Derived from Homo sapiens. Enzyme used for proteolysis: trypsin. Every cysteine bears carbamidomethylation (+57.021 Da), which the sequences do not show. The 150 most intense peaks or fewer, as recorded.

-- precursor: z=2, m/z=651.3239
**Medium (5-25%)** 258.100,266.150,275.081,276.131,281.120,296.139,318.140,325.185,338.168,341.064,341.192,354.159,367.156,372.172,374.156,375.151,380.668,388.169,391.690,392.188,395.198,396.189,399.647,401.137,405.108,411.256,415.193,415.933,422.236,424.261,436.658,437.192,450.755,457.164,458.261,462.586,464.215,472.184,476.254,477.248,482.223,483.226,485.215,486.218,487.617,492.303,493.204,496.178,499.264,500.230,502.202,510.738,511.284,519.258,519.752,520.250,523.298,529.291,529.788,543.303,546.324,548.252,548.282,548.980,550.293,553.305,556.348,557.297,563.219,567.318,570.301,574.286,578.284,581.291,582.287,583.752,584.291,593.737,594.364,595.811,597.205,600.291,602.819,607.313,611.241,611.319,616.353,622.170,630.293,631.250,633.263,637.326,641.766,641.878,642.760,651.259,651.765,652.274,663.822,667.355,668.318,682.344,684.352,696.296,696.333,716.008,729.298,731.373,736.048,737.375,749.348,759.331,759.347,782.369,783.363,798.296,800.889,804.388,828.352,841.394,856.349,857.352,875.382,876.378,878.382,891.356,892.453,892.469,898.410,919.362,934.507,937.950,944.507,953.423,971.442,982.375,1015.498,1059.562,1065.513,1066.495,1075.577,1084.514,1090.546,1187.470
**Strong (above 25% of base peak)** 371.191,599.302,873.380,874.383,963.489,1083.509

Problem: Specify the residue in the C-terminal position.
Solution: S, that is, serine.

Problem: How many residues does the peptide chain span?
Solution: 11 residues long.

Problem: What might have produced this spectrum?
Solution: ELEQVCNPIIS (0.99)

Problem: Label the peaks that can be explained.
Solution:
- internal-NPI, 325.185
- b3-H2O, 354.159
- internal-LEQ, 371.191
- b3, 372.172
- y4-H2O, 411.256
- b4-H2O, 482.223
- internal-CNPI, 485.215
- b4, 500.230
- internal-QVCN, 502.202
- y5, 543.303
- b5-H2O, 581.291
- b5-NH3, 582.287
- b5, 599.302
- b6, 759.331
- b7-NH3, 856.349
- b7-NH3 isotope, 857.352
- b7, 873.380
- b7 isotope, 874.383
- b7 2nd isotope, 875.382
- b9-H2O, 1065.513
- b9-NH3, 1066.495
- b9, 1083.509
- b9 isotope, 1084.514

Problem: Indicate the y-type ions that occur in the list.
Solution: y5.